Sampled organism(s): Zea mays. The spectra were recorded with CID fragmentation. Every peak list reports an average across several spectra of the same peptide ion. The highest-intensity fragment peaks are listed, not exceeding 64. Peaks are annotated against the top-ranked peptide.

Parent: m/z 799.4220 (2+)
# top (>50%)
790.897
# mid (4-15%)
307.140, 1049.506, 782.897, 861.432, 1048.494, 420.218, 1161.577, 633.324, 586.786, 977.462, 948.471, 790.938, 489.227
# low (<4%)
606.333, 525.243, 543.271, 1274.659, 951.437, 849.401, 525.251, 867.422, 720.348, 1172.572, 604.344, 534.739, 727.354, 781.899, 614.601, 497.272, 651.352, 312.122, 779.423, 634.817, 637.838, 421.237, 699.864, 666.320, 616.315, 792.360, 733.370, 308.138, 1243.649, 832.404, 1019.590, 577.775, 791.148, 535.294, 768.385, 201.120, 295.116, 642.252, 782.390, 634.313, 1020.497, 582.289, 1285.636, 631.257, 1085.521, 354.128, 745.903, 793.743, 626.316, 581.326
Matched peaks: 307.14: y2+; 420.22: y3+; 604.34: y5+; 861.43: y7+; 948.47: y8+; 1085.52: y9+; 543.27: y9++; 1172.57: y10+; 586.79: y10++; 1285.64: y11+; 699.86: y12++; 534.74: y9-NH3++; 577.78: y10-H2O++; 634.31: y11-H2O++; 634.82: y11-NH3++; 633.32: b6-NH3+; 720.35: b7-NH3+; 849.40: b8-NH3+; 977.46: b9-NH3+; 489.23: b9-NH3++; 1048.49: b10-NH3+; 1161.58: b11-NH3+; 1274.66: b12-NH3+; 637.84: b12-NH3++; 790.90: parent-NH3++; 201.12: int IS; 312.12: int SHS; 308.14: y2+ isotope
Putative peptide: QALISHSEQAILC[Carbamidomethyl]K (confidence 99%)
Modified residues: carbamidomethylation on C13
Elemental formula: C68H116N20O22S
Theoretical neutral mass: 1596.8294 Da
Matched intensity: 70%
Bonds covered: 9 of 13